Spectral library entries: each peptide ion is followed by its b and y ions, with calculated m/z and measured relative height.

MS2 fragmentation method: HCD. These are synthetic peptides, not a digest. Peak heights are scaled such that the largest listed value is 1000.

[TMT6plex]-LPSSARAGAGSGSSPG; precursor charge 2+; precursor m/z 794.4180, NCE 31
173.092 / 260 y2
260.124 / 60 y3
343.254 / 1000 b1
440.307 / 10 b2
520.806 / 10 b9++
527.339 / 10 b3
549.317 / 10 b10++
592.833 / 20 b11++
614.371 / 10 b4
621.344 / 30 b12++
623.295 / 50 y15++
664.860 / 70 b13++
685.408 / 20 b5
708.376 / 360 b14++
756.902 / 20 b15++
903.428 / 10 y11
912.546 / 10 b7
974.465 / 20 y12
1061.497 / 20 y13
1148.529 / 20 y14
1184.658 / 10 b11
1245.582 / 900 y15
1328.712 / 20 b13
1415.744 / 30 b14

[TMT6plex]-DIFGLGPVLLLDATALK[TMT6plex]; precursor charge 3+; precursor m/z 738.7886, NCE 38
345.197 / 30 b1
376.276 / 770 y1
458.281 / 50 b2
489.360 / 780 y2
560.397 / 410 y3
605.350 / 90 b3
643.418 / 30 y10++
661.445 / 380 y4
732.482 / 210 y5
775.455 / 490 b5
832.477 / 1000 b6
847.509 / 320 y6
929.529 / 20 b7
960.593 / 160 y7
1028.598 / 600 b8
1073.677 / 60 y8
1141.682 / 280 b9
1254.766 / 70 b10

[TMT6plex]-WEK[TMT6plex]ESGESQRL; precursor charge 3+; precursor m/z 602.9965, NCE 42
132.102 / 140 y1
288.203 / 180 y2
416.250 / 590 b1
451.779 / 300 b3++
503.294 / 590 y4
516.300 / 420 b4++
545.292 / 470 b2
559.816 / 280 b5++
588.327 / 550 b6++
631.849 / 230 y9++
652.848 / 1000 b7++
689.358 / 140 y6
696.364 / 610 b8++
760.393 / 540 b9++
776.390 / 450 y7
905.432 / 170 y8

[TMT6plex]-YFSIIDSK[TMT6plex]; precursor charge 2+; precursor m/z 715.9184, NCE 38
376.276 / 140 y1
393.234 / 530 b1
463.308 / 1000 y2
540.302 / 250 b2
578.335 / 290 y3
627.334 / 360 b3
691.419 / 280 y4
740.418 / 260 b4
804.503 / 100 y5
853.502 / 140 b5
891.535 / 190 y6
968.529 / 380 b6
1038.603 / 190 y7
1055.561 / 30 b7

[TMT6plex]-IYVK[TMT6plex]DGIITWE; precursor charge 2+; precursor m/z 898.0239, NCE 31
334.140 / 130 y2
343.254 / 280 b1
435.187 / 80 y3
506.318 / 110 b2
539.339 / 1000 b5++
548.271 / 20 y4
567.850 / 170 b6++
605.386 / 80 b3
624.392 / 680 b7++
680.934 / 970 b8++
731.458 / 830 b9++
824.497 / 190 b10++
962.644 / 20 b4
1077.671 / 80 b5
1134.692 / 20 b6
1190.662 / 30 y8
1247.776 / 60 b7
1289.730 / 20 y9
1360.860 / 40 b8
1452.794 / 30 y10

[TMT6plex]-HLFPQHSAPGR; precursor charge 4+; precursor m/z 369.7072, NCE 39
165.100 / 40 y3++
175.119 / 240 y1
184.118 / 110 b1++
232.140 / 60 y2
240.660 / 20 b2++
312.664 / 60 y6++
314.194 / 30 b3++
329.193 / 360 y3
362.721 / 20 b4++
367.229 / 1000 b1
400.230 / 170 y4
425.220 / 20 y8++
480.313 / 410 b2
487.262 / 390 y5
624.321 / 160 y6
627.382 / 200 b3
752.380 / 20 y7

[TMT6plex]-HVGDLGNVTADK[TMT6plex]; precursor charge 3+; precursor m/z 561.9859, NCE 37
233.652 / 20 b2++
262.163 / 50 b3++
319.677 / 720 b4++
332.197 / 10 y4++
367.229 / 280 b1
376.219 / 210 b5++
376.276 / 640 y1
381.732 / 20 y5++
404.729 / 640 b6++
461.751 / 640 b7++
466.298 / 180 b2
491.303 / 610 y2
511.285 / 120 b8++
523.319 / 80 b3
561.809 / 20 b9++
562.340 / 970 y3
638.346 / 710 b4
663.387 / 1000 y4
751.430 / 140 b5
762.456 / 90 y5
808.451 / 320 b6
876.499 / 20 y6
922.494 / 430 b7
933.520 / 20 y7
1021.563 / 20 b8

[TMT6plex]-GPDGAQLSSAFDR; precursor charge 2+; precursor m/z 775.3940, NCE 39
175.119 / 1000 y1
287.192 / 360 b1
290.146 / 60 y2
384.244 / 30 b2
437.214 / 40 y3
499.271 / 960 b3
508.251 / 70 y4
556.293 / 160 b4
595.283 / 60 y5
627.330 / 260 b5
682.315 / 110 y6
755.389 / 540 b6
795.400 / 80 y7
868.473 / 140 b7
923.458 / 60 y8
955.505 / 100 b8
994.495 / 30 y9
1042.537 / 60 b9
1051.517 / 850 y10
1113.574 / 70 b10
1166.544 / 70 y11
1260.642 / 30 b11
1263.596 / 120 y12
1375.669 / 230 b12

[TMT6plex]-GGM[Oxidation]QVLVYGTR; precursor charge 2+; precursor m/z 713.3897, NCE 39
175.119 / 1000 y1
276.167 / 90 y2
287.192 / 200 b1
333.188 / 170 y3
344.213 / 260 b2
491.249 / 60 b3
496.251 / 240 y4
595.320 / 200 y5
619.307 / 220 b4
708.404 / 250 y6
718.376 / 240 b5
807.472 / 170 y7
831.460 / 160 b6
930.528 / 80 b7
935.531 / 240 y8

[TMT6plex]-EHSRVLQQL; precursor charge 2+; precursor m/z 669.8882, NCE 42
132.102 / 122 y1
260.160 / 171 y2
359.213 / 951 b1
370.206 / 1000 b4++
388.219 / 73 y3
419.740 / 219 b5++
476.282 / 317 b6++
496.272 / 488 b2
540.312 / 805 b7++
583.304 / 244 b3
604.341 / 390 b8++
739.405 / 171 b4
756.473 / 98 y6
838.473 / 49 b5
843.505 / 268 y7
951.557 / 146 b6
980.564 / 634 y8
1079.616 / 122 b7

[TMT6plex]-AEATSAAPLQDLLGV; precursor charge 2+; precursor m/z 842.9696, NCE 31
175.108 / 10 y2
288.192 / 30 y3
301.207 / 10 b1
430.250 / 10 b2
501.287 / 20 b3
602.335 / 30 b4
689.367 / 40 b5
760.404 / 190 b6
831.441 / 1000 b7
854.498 / 20 y8
1041.578 / 70 b9
1169.636 / 20 b10
1284.663 / 50 b11
1397.747 / 10 b12

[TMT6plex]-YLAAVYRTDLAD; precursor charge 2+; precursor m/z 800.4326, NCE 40
134.045 / 50 y1
205.082 / 70 y2
393.234 / 840 b1
506.318 / 430 b2
533.816 / 100 b7++
577.355 / 540 b3
584.340 / 40 b8++
641.853 / 970 b9++
648.392 / 1000 b4
690.342 / 50 y6
698.395 / 130 b10++
733.914 / 90 b11++
747.460 / 800 b5
853.405 / 70 y7
910.524 / 140 b6
952.473 / 80 y8
1023.511 / 170 y9
1094.548 / 190 y10
1207.632 / 240 y11
1282.699 / 50 b9

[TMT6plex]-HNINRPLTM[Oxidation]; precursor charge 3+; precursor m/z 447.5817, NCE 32
166.053 / 720 y1
184.118 / 170 b1++
241.140 / 630 b2++
267.101 / 260 y2
354.703 / 50 b4++
367.229 / 890 b1
432.754 / 390 b5++
477.238 / 70 y4
481.272 / 1000 b2
537.822 / 750 b7++
588.346 / 420 b8++
594.356 / 100 b3
633.339 / 130 y5
747.382 / 720 y6
860.466 / 120 y7